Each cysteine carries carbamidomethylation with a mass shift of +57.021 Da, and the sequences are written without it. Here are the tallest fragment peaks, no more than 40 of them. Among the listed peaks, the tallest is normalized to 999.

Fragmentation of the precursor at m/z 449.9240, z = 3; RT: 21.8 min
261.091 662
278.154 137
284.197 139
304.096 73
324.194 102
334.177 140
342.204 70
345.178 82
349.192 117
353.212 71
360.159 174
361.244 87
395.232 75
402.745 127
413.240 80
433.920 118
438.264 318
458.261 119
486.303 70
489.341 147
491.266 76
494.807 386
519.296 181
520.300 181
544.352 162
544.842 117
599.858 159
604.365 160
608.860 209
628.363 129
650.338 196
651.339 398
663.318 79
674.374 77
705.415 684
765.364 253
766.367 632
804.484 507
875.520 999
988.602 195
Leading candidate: MEVIAVTDKITK
Conf.: near certain
Mods: none | Chemical formula: C59H106N14O19S | Theoretical neutral mass: 1346.7479 Da | Precursor error: +1.7 ppm | Intensity explained: 63% | Bonds covered: 9 of 11 | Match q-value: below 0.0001 | Protein: Restriction/modification enzyme (MXAN_1808, Q1DBB9) | Residues: 664-675 | Precursor neutral mass: 1346.750 Da | Order not fixed by the main ion series: I10-K12
Interpreted peaks:
875.520 → y8
705.415 → y6
261.091 → b2
804.484 → y7
494.807 → y9^2+
438.264 → y8^2+
608.860 → y11^2+
988.602 → y9
360.159 → b3
604.365 → y5
599.858 → y11-H2O^2+
489.341 → y4
284.197 → internal VIA
402.745 → y7^2+
458.261 → internal TDKI
324.194 → internal EVI-H2O
361.244 → y3
345.178 → internal TDK
413.240 → internal EVIA
353.212 → y6^2+
342.204 → internal EVI

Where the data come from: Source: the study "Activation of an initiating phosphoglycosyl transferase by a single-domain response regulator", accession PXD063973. Origin (species): Myxococcus xanthus DK 1622. Sample conditions: strain: DK1622 background; material: cells. The sample was digested using trypsin. Spectra were recorded on Orbitrap Exploris 480 using HCD fragmentation.